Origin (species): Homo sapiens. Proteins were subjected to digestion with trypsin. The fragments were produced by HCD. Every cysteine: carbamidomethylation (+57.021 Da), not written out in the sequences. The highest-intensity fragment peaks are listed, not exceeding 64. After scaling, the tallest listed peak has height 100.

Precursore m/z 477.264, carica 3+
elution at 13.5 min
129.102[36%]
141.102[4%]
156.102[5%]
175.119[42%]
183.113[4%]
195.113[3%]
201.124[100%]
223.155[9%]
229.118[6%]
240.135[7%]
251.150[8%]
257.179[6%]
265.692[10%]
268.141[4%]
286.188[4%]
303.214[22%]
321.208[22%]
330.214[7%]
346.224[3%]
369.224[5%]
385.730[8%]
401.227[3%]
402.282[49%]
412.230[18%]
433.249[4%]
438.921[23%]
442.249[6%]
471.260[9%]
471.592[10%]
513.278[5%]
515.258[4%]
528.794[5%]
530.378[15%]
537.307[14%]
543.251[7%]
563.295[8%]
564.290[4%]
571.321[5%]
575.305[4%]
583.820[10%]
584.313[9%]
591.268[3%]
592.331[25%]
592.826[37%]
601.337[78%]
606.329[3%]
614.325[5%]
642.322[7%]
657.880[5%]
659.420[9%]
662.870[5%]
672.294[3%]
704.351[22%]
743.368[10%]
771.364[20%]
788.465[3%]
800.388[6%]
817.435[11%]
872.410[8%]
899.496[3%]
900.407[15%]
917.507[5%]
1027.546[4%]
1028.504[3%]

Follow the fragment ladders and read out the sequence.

The precursor appears at m/z 477.264 with charge 3+; its neutral mass is 1428.770 Da.

y series, C-terminal end first, starting from the mass of water plus a proton (19.018):
y1 175.119: +156.101 = R
y2 303.214: +128.095 = K
y3 402.282: +99.068 = V
y4 530.378: +128.096 = K
y5 659.420: +129.042 = E
y6 788.465: +129.045 = E
y7 917.507: +129.042 = E
Beyond the last y ion, up to the whole peptide (MH+): 512.27 = unidentified residues

b ladder, starting at 1.007 for a proton, read from the N-terminus:
b2 229.118: +228.111 = maybe D + L/I, or E + V, or M + P; order not shown
b4 513.278: +284.160 = maybe Q + R; order not shown
b5 642.322: +129.044 = E
b6 771.364: +129.042 = E
b7 900.407: +129.043 = E
b8 1028.504: +128.097 = K
MH+ - H2O - last b ion: 383.26 = unidentified residues

From these steps alone: <228.111><284.160>EEEKVKR.

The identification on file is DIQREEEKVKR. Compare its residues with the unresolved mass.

Gap 228.111 -> DI (228.111)
Gap 284.160 -> QR (284.160)
Calculated mass 1428.768 Da; observed 1428.770 Da.

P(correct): 0.99
Explained peaks: 175.119 = y1, 201.124 = a2, 229.118 = b2, 257.179 = y4-NH3^2, 265.692 = y4^2, 286.188 = y2-NH3, 303.214 = y2, 321.208 = y5-H2O^2, 330.214 = y5^2, 385.730 = y6-H2O^2, 401.227 = y9^3, 402.282 = y3, 438.921 = y10^3, 471.260 = parent-H2O^3, 471.592 = parent-NH3^3, 513.278 = b4, 528.794 = y8-NH3^2, 530.378 = y4, 537.307 = y8^2, 543.251 = int. QREE, 564.290 = b9^2, 592.331 = y9-H2O^2, 592.826 = y9-NH3^2, 601.337 = y9^2, 614.325 = a5, 642.322 = b5, 657.880 = y10^2, 659.420 = y5, 743.368 = a6, 771.364 = b6, 788.465 = y6, 872.410 = a7, 899.496 = y7-H2O, 900.407 = b7, 917.507 = y7, 1028.504 = b8